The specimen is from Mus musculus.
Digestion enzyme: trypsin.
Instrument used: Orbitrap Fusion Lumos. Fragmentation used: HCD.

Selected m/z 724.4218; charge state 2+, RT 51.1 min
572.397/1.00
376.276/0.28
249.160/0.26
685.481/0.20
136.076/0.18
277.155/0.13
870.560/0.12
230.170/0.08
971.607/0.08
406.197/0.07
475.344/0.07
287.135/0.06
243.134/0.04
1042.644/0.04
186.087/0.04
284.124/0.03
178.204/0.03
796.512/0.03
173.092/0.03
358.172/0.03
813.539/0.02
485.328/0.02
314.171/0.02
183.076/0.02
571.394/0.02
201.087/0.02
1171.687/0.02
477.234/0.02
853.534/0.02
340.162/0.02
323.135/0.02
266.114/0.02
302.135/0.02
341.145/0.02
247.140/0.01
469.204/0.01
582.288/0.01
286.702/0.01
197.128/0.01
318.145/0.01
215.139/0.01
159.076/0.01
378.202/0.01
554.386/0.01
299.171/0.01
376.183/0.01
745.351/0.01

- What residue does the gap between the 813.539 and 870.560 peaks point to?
  The spacing comes out at 57.021. That corresponds to glycine (G), residue mass 57.021.

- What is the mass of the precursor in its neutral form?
  1446.829 Da, which is the difference m/z − 1.00728 multiplied by 2.

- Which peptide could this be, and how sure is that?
  YLEATGQLPVK(tmt), probability 0.99

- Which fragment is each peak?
  y_1 376.28, y_2 475.34, y_3 572.40, y_4 685.48, y_5 813.54, y_6 870.56, y_7 971.61, y_8 1042.64, y_9 1171.69, b_2 277.16, b_3 406.20, b_4 477.23, y_3-H2O 554.39, y_5-NH3 796.51, y_6-NH3 853.53, b_7-H2O 745.35, a_2 249.16, a_3 378.20, internal TG 159.08, internal AT 173.09, internal EA-H2O 183.08, internal GQ 186.09, internal PV 197.13, internal EA 201.09, internal LE-CO 215.14, internal LE 243.13, internal EAT-H2O 284.12, internal TGQ 287.14, internal GQL 299.17, internal EAT 302.14, internal LEA 314.17, internal ATGQ 358.17, immonium Y 136.08, whole tag 230.17

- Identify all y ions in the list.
  y1, y2, y3, y4, y5, y6, y7, y8 and y9.